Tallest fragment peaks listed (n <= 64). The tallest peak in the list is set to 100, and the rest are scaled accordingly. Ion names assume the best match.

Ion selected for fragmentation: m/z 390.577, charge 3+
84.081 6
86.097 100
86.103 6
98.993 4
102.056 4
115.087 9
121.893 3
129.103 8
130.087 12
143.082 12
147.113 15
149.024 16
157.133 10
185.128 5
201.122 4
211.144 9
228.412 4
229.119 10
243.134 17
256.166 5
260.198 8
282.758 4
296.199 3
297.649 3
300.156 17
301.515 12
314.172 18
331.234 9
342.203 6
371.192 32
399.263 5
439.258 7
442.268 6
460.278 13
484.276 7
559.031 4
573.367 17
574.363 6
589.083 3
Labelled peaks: 84.081 -> Imm-K-NH3, 86.097 -> Imm-L/I, 102.056 -> Imm-E, 115.087 -> a2, 129.103 -> y1-H2O, 130.087 -> y1-NH3, 143.082 -> b2, 147.113 -> y1, 157.133 -> internal-AL-CO, 185.128 -> internal-AL, 201.122 -> internal-LD-CO, 229.119 -> internal-LD, 243.134 -> internal-LE, 256.166 -> b3, 260.198 -> y2, 300.156 -> internal-ALD, 314.172 -> internal-LEA, 331.234 -> y3, 342.203 -> internal-LDL, 371.192 -> b4, 442.268 -> y4-H2O, 460.278 -> y4, 484.276 -> b5, 573.367 -> y5
Plausible peptides:
1) AALDLILEAIK (prob. 70%)
2) AALDLIIEAIK (prob. 25%)
The I/L forms fit the peaks equally well.
Measured neutral mass: 1168.709 Da

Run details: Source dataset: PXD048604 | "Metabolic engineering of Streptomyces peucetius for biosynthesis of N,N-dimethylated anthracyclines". Taxon: Streptomyces peucetius subsp. caesius. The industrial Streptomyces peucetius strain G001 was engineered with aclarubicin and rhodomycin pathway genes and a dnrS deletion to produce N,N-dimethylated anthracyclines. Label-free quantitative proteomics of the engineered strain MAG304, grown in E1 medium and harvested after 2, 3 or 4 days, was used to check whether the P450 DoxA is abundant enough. The protease here was trypsin. Peptides were fragmented with HCD and the spectra were recorded on Q Exactive HF.